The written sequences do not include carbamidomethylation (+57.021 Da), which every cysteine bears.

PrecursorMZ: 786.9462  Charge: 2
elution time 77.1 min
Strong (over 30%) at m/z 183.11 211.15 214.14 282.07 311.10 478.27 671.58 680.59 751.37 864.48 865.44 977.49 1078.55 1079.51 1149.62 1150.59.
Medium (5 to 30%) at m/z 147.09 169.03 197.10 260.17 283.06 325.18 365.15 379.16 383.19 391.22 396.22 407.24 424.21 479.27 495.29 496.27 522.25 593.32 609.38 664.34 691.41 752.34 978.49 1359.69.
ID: VNPIATILSAAMMLK
How sure: very high
Not ruled out: none close
Mods: none
Formula: C70H125N17O19S2
Precursor mass error: -0.0 ppm
Explained intensity: 72%
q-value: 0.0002
Observed mass: 1571.878 Da
Peaks accounted for:
y1: 147.09
y2: 260.17
y3: 391.22
y4: 522.25
y5: 593.32
y6: 664.34
y7: 751.37
y8: 864.48
y9: 977.49
y10: 1078.55
y11: 1149.62
y13: 1359.69
y13^2: 680.59
b2: 214.14
b3: 311.10
b4: 424.21
b5: 495.29
b2-NH3: 197.10
b4-NH3: 407.24
b5-NH3: 478.27
b7-H2O: 691.41
a4: 396.22
b5-NH3 iso1: 479.27
y7 iso1: 752.34
y8 iso1: 865.44
y9 iso1: 978.49
y10 iso1: 1079.51
y11 iso1: 1150.59

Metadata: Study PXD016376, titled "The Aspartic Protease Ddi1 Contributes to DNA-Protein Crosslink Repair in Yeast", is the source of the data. The material is from Saccharomyces cerevisiae. Sample conditions: material: chromatin fraction. Protein cleavage by trypsin. Which instrument and fragmentation? Orbitrap Fusion and HCD. Fragment m/z values are accurate only to about 0.5.